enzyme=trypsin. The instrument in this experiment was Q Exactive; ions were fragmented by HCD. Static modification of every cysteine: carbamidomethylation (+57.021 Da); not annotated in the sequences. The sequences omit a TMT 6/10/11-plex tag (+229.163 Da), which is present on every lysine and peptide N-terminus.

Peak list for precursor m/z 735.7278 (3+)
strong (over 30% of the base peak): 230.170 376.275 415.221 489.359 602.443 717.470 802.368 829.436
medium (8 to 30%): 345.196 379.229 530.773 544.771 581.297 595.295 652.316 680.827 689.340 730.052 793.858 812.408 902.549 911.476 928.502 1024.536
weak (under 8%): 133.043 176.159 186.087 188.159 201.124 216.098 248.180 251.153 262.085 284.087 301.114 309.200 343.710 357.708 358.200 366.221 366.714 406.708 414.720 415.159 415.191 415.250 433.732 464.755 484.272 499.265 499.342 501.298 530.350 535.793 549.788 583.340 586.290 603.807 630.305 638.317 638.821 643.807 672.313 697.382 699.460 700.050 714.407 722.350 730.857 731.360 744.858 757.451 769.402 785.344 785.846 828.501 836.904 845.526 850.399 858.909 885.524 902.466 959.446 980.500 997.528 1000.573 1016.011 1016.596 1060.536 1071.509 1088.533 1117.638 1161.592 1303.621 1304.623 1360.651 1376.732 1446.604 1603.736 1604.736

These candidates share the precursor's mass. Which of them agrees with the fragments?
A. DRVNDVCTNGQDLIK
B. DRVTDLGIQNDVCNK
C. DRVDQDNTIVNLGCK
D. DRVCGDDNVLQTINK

The peptide is DRVNDVCTNGQDLIK (A). The matched b and y ions number 29 for A, 5 for B, 5 for C and 4 for D.

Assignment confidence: high
Identified fragments:
mz,ion
415.221,b5^2
376.275,y1
489.359,y2
602.443,y3
230.170,whole tag
802.368,b12^2
717.470,y4
829.436,b5
812.408,b5-NH3
730.052,p-NH3^3
544.771,b7^2
652.316,b9^2
902.549,y6
793.858,b12-NH3^2
680.827,b10^2
595.295,b8^2
911.476,b6-NH3
345.196,b1
928.502,b6
484.272,b2-NH3
464.755,b6^2
744.858,b11^2
583.340,b3-NH3
828.501,y5-NH3
133.043,immonium C(cam)
1016.596,y7
301.114,int(GQD)
1604.736,b12 isotope
845.526,y5
697.382,b4-NH3
1603.736,b12
672.313,b10-NH3^2
1360.651,b10
586.290,b8-H2O^2
1060.536,a7
357.708,b4^2
850.399,b13-NH3^2
251.153,b2^2
406.708,b5-NH3^2
186.087,int(GQ)
501.298,b2
1088.533,b7
1117.638,y8
714.407,b4
1376.732,y10
415.159,int(NGQD)
1303.621,b9
858.909,b13^2
885.524,y6-NH3
216.098,int(TN)
643.807,b9-NH3^2
1071.509,b7-NH3
262.085,int(CT)
699.460,y4-H2O